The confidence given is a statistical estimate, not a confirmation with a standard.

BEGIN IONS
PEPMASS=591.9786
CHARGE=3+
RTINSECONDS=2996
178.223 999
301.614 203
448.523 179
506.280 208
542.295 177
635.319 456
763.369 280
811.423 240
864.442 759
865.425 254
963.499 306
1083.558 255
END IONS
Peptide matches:
  AGIEAVQAAVTQEMTVR (fairly confident, 90%)
PTMs: none
Calculated monoisotopic mass: 1772.9091 Da
Precursor mass error: +2.8 ppm
Share of listed intensity explained: 35%
Bonds covered: 4 of 16
Protein: Uncharacterized protein (I4F81_000713, A0ACC3BJF5)
Protein positions: 204-220
Precursor neutral mass: 1772.914 Da
Order not fixed by the main ion series: A1-A9, V10-T11, M14-R17
Marked peaks: y4 = 506.28, y5 = 635.32, y6 = 763.37, y8 = 963.50, b9 = 811.42

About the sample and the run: Origin (species): Pyropia haitanensis. Recorded for this sample: material: thalli; treatment: hydrated (control). Protease for the digest: trypsin. The instrument in this experiment was Orbitrap Fusion Lumos; ions were fragmented by HCD.